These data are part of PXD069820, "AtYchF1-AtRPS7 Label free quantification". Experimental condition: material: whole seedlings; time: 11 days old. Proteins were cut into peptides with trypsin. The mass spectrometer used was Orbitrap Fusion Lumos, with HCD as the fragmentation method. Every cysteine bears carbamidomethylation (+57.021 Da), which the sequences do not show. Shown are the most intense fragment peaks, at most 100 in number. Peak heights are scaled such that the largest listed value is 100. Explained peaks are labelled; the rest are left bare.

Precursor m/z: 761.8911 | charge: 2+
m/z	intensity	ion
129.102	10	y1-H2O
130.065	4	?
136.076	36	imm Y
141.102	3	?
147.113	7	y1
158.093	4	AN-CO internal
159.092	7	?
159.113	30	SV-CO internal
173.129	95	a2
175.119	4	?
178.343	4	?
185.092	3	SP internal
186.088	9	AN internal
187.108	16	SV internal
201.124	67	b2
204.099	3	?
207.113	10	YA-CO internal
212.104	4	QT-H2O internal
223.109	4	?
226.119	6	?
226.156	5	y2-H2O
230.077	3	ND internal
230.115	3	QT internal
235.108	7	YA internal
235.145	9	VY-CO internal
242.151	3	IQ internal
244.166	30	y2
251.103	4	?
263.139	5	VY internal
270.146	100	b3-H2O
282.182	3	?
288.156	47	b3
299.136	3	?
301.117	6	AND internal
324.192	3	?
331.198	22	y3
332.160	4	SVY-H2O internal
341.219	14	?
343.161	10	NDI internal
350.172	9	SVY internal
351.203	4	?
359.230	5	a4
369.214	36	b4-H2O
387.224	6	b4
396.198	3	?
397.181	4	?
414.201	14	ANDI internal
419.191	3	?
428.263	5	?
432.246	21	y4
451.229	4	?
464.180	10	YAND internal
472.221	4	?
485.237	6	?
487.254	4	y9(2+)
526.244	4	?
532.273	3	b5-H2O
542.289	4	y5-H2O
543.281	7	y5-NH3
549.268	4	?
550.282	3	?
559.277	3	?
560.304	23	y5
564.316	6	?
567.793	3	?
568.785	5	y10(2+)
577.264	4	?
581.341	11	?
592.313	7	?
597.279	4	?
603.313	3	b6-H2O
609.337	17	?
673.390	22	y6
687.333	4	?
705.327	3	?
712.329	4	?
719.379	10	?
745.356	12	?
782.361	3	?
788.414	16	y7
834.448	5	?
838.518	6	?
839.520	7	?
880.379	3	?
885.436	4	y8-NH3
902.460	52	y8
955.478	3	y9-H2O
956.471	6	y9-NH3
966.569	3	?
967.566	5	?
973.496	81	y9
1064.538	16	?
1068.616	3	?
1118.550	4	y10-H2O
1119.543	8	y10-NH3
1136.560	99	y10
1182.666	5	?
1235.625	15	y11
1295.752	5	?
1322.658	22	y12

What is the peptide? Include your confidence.
1. SLSVYANDIQTSPK (secure)

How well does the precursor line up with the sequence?
Error in ppm: +0.1 (calculated m/z 761.8910).